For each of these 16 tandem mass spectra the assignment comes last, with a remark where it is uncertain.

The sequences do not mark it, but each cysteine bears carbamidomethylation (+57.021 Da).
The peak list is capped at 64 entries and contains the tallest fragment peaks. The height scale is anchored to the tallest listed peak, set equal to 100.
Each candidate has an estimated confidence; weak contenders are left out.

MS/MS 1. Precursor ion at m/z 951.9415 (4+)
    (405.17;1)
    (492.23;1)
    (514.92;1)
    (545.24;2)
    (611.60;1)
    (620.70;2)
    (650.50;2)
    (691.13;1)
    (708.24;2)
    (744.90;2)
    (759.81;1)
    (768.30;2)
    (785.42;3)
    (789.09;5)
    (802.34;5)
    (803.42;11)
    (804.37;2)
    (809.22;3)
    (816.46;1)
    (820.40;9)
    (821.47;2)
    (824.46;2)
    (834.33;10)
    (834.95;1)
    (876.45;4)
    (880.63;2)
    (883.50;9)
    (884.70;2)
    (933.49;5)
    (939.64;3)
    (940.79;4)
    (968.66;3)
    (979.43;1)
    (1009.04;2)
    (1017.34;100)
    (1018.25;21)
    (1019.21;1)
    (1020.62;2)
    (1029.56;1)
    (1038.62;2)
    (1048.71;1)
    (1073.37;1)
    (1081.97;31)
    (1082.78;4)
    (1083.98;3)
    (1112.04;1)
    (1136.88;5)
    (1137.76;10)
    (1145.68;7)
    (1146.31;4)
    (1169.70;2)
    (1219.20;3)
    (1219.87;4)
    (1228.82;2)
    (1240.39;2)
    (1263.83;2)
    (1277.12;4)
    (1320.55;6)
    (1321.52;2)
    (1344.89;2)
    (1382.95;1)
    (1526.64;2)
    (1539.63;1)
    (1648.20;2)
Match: none found
Measured neutral mass: 3803.737 Da

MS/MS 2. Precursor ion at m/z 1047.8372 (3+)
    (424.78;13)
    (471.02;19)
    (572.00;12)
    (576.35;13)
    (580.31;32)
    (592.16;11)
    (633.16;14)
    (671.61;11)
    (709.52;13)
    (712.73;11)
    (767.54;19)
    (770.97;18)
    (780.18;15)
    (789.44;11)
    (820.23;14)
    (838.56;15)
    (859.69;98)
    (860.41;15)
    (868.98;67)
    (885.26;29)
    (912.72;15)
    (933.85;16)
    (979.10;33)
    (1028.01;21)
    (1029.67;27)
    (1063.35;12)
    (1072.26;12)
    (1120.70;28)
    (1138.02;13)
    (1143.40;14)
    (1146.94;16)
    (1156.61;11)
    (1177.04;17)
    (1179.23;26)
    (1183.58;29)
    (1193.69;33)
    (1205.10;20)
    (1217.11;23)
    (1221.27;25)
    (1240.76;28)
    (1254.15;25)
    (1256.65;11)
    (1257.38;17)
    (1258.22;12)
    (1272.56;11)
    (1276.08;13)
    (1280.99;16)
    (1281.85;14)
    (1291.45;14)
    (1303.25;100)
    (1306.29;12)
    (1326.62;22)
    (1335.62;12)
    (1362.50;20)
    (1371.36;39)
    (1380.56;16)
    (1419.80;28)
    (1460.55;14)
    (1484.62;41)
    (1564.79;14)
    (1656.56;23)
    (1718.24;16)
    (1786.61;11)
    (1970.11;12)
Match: no peptide assigned
Measured neutral mass: 3140.490 Da

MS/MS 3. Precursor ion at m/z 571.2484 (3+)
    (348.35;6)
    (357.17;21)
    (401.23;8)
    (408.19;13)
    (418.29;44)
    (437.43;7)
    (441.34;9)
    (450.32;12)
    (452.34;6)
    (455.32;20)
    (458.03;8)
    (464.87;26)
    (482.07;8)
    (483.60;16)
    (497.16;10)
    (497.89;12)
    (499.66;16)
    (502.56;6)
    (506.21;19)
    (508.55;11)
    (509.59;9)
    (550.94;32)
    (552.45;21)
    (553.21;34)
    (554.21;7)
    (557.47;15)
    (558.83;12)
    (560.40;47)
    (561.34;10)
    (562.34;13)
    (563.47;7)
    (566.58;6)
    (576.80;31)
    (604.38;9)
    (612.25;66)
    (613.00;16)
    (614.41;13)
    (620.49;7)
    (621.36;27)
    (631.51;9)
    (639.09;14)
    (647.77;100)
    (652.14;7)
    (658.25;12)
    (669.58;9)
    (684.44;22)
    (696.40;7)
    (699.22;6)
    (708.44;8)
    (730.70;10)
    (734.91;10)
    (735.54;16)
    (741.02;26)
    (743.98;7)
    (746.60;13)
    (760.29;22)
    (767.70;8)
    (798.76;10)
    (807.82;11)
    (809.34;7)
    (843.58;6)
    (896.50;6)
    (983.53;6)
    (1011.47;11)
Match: QAT(ph)LEEEEAAAAWGR [toss-up]
Measured neutral mass: 1710.723 Da
Fragment annotation: 647.77 (b12++), 612.25 (b11++), 560.40 (y5), 418.29 (y3), 576.80 (b10++), 741.02 (b13++), 561.34 (y5 13C), 631.51 (y6), 441.34 (b7++), 401.23 (y3-NH3), 983.53 (b9-H3PO4)

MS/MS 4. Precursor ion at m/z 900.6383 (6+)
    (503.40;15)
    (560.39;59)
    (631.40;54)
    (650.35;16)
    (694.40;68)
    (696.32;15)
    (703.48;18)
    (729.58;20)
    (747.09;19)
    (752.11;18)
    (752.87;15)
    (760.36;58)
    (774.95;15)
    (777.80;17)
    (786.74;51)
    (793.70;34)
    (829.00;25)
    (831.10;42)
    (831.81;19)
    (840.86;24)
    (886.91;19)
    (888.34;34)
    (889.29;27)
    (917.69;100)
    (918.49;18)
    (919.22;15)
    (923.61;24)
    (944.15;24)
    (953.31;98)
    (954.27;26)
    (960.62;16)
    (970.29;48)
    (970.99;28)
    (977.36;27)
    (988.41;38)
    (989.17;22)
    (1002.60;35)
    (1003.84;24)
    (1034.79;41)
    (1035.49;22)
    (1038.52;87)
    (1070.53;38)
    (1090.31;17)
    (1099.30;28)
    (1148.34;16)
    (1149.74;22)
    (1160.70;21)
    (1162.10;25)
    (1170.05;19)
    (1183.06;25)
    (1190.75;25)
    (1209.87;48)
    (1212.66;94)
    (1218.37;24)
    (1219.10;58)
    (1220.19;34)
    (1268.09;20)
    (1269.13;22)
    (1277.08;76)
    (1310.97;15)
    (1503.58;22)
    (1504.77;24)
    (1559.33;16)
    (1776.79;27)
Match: not identified
Measured neutral mass: 5397.786 Da

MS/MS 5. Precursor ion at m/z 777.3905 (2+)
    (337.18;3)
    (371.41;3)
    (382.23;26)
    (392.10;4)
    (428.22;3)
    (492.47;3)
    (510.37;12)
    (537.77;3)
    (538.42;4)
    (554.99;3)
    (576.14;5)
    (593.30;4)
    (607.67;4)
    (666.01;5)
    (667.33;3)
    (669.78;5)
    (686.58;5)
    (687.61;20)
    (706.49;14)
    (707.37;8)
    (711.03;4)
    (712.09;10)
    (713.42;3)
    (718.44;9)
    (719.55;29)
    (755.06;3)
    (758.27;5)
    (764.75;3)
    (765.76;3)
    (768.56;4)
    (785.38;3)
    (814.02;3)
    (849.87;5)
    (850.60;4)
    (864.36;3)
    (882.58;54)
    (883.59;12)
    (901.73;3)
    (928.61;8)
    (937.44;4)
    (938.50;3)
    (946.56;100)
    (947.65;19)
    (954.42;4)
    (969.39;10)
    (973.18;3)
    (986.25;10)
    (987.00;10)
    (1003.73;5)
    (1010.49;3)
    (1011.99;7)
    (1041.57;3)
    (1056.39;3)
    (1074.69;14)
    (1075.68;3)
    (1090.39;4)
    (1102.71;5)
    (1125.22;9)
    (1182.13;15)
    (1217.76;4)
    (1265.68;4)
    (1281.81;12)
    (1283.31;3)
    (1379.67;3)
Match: no peptide assigned
Measured neutral mass: 1552.766 Da

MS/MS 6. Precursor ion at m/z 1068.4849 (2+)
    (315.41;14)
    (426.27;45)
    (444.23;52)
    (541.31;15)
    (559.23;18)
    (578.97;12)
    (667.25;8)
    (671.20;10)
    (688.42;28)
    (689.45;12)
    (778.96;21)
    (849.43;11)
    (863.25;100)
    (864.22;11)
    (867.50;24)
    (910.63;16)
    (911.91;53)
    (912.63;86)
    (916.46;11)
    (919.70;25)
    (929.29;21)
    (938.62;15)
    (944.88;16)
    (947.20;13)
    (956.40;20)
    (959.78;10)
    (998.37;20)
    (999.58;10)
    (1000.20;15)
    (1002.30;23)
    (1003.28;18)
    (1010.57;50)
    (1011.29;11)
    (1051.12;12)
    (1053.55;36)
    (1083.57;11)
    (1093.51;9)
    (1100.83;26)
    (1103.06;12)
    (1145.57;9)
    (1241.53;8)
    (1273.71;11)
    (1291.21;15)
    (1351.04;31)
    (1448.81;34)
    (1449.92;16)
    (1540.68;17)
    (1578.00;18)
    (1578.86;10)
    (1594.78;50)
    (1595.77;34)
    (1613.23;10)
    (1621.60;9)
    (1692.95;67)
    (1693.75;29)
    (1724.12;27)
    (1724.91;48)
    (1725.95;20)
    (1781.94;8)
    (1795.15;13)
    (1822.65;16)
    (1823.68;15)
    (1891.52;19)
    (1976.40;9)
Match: unidentified
Measured neutral mass: 2134.955 Da

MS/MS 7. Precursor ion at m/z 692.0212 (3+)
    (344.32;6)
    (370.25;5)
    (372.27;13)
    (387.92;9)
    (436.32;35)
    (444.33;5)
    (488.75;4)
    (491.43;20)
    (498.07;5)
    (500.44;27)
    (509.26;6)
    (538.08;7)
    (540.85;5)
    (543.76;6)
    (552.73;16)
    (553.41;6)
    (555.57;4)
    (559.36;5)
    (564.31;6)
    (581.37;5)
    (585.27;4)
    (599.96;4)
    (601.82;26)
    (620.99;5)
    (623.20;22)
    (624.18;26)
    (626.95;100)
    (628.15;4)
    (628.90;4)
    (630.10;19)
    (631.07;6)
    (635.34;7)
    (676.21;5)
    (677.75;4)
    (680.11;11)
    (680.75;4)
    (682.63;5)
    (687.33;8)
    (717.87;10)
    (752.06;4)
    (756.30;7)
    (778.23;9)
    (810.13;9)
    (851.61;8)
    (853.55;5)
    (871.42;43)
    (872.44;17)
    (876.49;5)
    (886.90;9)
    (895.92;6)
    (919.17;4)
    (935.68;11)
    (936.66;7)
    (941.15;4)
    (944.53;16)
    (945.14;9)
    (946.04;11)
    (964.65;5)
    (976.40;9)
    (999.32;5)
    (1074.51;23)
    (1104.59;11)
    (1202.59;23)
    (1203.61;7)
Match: none found
Measured neutral mass: 2073.042 Da

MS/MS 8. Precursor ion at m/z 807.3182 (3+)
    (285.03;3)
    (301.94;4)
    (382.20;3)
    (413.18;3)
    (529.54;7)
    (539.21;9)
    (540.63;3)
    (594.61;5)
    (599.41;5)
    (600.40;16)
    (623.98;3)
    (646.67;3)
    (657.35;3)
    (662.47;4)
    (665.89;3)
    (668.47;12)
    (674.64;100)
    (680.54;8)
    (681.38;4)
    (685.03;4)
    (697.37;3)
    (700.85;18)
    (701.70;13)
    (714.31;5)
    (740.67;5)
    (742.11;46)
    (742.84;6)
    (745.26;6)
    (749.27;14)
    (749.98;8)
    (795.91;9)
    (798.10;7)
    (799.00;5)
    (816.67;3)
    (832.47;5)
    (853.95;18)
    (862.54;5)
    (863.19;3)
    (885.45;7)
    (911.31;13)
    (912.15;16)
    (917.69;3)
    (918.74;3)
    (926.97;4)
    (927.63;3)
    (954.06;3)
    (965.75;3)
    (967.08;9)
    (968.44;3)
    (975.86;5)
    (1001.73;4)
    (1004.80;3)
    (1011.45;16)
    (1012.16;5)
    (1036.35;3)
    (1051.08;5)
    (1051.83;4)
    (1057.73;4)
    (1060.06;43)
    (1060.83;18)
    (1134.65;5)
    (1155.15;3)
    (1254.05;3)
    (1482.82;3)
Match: WDPAEDGS(ph)PGEAAGGQEEHTGSR [very likely]
Mods: phosphorylation on S8 | Share of listed intensity explained: 52% | Measured neutral mass: 2418.933 Da
Fragment annotation: 674.64 (y20+++ or y21-H3PO4+++), 742.11 (y15++), 1060.06 (y21++), 853.95 (y17++), 1011.45 (y20++), 600.40 (y12++), 911.31 (y18++), 967.08 (y19-H2O++), 539.21 (y5-H2O), 862.54 (y18-H3PO4++), 599.41 (b5), 975.86 (y19++), 714.31 (b6), 926.97 (y19-H3PO4++), 1482.82 (y15)

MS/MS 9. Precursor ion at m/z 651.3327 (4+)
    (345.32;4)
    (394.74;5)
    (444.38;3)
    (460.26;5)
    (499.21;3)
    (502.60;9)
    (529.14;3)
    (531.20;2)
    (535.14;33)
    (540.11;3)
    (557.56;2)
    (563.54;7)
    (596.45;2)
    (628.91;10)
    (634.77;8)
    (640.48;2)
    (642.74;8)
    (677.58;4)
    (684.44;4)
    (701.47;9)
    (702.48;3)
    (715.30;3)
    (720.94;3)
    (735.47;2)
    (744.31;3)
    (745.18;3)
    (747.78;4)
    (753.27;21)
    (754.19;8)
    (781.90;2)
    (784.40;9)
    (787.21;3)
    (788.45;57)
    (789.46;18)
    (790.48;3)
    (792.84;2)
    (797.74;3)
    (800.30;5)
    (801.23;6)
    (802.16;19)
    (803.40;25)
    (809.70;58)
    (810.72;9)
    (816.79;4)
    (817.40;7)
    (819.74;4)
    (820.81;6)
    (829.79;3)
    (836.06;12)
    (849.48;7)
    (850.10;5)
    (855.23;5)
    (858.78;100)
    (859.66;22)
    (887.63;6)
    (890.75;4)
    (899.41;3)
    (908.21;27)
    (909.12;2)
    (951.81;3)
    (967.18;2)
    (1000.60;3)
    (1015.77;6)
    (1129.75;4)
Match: no peptide assigned
Measured neutral mass: 2601.302 Da

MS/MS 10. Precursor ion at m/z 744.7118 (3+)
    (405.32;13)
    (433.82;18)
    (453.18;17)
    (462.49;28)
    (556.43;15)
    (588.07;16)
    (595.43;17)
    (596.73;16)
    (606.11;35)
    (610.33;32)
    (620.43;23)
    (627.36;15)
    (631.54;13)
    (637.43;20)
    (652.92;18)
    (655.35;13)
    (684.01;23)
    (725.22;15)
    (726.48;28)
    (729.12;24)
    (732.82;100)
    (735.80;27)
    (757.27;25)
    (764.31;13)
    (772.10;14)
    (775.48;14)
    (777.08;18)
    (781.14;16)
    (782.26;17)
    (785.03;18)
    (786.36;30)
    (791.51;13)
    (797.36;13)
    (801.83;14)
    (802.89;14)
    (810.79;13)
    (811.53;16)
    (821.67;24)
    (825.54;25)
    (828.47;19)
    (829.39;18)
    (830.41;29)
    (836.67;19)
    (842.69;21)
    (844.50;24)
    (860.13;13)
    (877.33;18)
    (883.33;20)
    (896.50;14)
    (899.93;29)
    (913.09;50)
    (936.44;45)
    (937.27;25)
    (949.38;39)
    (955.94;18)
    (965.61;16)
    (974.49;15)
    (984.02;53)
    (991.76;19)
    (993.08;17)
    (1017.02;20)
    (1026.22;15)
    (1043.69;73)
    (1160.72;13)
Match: LTLNGYLAQFTGQSM(ox)ETITK [toss-up]
Measured neutral mass: 2231.114 Da
Fragment annotation: 1043.69 (b19++), 984.02 (b18-H2O++), 936.44 (b17++), 462.49 (y4), 825.54 (y7), 821.67 (b15++), 828.47 (b8-H2O), 993.08 (b18++), 974.49 (b9), 556.43 (y10++), 775.48 (b7)

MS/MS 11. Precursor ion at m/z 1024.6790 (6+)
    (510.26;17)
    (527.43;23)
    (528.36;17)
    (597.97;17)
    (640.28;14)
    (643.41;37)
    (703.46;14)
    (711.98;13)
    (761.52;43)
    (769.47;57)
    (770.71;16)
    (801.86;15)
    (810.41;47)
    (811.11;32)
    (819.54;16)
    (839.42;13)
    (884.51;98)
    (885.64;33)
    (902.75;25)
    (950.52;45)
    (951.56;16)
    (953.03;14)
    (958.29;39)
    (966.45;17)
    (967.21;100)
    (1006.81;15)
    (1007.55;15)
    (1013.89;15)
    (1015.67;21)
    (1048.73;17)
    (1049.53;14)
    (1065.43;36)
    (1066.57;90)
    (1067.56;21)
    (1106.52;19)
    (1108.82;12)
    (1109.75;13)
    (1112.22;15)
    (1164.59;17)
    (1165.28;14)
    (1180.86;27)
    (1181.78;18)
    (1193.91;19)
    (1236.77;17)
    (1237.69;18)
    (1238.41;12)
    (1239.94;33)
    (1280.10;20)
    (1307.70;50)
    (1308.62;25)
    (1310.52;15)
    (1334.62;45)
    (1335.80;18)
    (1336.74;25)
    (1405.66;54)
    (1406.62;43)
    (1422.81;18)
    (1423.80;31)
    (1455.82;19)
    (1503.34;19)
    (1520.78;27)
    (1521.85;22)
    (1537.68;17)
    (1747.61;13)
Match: unassigned
Measured neutral mass: 6142.030 Da

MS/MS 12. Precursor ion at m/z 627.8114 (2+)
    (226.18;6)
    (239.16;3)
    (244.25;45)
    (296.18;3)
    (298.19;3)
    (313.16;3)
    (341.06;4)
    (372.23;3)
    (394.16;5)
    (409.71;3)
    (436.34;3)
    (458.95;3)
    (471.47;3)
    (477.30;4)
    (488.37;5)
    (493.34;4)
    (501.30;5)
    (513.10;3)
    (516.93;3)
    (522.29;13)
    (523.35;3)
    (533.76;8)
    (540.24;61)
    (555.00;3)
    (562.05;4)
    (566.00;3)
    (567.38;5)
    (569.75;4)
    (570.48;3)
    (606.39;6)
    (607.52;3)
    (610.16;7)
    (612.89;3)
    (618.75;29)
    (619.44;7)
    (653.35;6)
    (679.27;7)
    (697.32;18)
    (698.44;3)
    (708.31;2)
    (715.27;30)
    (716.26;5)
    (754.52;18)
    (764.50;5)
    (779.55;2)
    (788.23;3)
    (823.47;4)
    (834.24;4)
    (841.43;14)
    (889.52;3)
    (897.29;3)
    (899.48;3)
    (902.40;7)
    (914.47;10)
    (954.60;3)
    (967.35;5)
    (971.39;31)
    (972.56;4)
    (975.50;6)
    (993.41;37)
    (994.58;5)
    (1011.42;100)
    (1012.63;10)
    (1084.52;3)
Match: unknown
Measured neutral mass: 1253.608 Da

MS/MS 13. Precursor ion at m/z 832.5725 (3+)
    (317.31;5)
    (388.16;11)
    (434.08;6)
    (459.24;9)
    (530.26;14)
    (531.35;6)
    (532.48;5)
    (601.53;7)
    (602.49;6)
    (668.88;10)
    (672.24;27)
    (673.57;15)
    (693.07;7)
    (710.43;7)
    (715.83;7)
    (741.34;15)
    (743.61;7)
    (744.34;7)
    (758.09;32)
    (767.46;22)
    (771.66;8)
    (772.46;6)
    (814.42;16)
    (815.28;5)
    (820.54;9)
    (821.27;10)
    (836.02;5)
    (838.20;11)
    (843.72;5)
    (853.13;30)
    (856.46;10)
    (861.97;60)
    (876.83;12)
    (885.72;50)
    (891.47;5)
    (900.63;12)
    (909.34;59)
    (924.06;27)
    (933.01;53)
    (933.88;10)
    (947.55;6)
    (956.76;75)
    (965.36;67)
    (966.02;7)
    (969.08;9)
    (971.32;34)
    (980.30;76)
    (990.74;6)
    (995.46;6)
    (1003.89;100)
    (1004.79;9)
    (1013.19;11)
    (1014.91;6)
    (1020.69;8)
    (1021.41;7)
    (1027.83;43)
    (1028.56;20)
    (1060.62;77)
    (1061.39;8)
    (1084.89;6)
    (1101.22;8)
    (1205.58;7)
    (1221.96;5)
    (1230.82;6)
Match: none found
Measured neutral mass: 2494.696 Da

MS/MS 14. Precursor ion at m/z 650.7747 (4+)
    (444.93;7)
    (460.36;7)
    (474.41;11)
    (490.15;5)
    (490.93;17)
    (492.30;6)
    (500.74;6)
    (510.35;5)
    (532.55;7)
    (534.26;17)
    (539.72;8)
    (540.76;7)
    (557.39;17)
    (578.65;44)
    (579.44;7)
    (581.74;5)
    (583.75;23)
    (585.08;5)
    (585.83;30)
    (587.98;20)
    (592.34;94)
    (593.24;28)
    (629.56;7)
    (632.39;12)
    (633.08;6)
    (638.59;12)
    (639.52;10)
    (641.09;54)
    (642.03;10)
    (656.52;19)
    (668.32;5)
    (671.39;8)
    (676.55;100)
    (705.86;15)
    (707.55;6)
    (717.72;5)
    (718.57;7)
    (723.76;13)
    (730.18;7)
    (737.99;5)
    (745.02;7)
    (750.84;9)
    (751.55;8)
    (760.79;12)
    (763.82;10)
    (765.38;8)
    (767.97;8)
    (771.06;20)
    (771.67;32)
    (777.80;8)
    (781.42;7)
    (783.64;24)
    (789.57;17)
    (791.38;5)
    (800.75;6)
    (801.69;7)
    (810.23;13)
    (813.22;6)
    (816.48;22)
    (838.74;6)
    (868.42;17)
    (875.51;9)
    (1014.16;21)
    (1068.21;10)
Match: unassigned
Measured neutral mass: 2599.070 Da

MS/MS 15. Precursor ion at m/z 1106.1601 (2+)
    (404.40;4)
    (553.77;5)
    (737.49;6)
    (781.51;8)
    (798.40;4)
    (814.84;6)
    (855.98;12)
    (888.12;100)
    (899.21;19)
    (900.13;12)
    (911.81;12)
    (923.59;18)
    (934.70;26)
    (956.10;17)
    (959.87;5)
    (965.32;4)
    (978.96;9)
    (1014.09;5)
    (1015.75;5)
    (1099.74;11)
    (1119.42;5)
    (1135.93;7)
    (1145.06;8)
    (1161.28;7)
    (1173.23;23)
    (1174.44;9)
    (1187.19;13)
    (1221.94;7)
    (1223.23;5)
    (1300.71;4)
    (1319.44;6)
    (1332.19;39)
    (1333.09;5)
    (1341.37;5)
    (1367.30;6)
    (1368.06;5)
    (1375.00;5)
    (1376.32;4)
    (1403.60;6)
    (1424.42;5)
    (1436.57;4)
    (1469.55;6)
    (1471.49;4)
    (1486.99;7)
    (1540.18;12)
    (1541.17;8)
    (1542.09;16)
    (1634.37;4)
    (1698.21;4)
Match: no peptide assigned
Measured neutral mass: 2210.306 Da

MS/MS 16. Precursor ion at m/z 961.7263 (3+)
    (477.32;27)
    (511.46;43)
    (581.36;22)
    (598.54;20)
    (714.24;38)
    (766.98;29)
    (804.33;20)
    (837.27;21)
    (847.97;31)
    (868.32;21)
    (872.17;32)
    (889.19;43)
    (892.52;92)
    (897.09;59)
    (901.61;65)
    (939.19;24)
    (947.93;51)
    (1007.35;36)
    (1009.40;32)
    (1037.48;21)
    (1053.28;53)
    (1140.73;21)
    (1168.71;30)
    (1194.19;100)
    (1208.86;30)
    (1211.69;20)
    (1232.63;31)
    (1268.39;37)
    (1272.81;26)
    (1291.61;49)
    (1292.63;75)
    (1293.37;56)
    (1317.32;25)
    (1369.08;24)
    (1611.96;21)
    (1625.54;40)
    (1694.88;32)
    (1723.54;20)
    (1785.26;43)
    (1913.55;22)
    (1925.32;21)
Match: unassigned
Measured neutral mass: 2882.157 Da

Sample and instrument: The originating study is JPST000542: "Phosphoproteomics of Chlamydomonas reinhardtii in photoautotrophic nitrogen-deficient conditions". Proteins were cut into peptides with trypsin. The spectra were recorded on LTQ Orbitrap. Expect fragment mass errors of up to 0.5 m/z.